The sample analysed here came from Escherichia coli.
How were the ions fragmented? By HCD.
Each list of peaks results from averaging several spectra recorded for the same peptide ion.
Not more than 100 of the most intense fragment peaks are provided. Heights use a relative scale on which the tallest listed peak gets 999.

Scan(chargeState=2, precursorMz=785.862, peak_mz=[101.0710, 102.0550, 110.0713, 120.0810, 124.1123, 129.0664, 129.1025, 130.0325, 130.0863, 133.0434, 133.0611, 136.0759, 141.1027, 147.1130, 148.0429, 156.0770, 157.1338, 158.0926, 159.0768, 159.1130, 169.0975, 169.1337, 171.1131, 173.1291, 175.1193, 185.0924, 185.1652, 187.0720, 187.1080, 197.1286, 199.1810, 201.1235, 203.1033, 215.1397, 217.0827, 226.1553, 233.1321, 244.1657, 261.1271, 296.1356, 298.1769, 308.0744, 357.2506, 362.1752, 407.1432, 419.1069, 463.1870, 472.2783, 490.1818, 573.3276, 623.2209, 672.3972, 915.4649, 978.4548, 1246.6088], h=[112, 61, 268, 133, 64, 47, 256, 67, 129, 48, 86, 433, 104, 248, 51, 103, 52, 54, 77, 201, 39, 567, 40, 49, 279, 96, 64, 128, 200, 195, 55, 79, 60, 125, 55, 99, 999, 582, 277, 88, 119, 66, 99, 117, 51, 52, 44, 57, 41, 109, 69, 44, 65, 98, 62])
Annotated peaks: a2 233.1321 | y2 244.1657 | b2 261.1271 | y1-H2O 129.1025 | y1 147.1130 | b2-CH4SO 197.1286 | y1-NH3 130.0863 | b3-CH4SO 298.1769 | b3 362.1752 | y5 573.3276 | y2-H2O 226.1553 | y3 357.2506 | y8-CH4SO 915.4649 | y11-CH4SO 1246.6088 | E immonium 102.0550 | y4 472.2783 | int C(cam)M(ox)V 407.1432 | C(cam) immonium 133.0434 | y6 672.3972 | int M(ox)VTD 463.1870
Ranking:
1. M(ox)ITTEC(cam)M(ox)VTDLPK	99%
Elemental formula: C64H111N15O24S3; Calculated monoisotopic mass: 1569.7089 Da; From protein: Chaperonin GroEL (groEL, P0A6F5); Location: 514-526; Order not fixed by the main ion series: M1-I2, T4-M7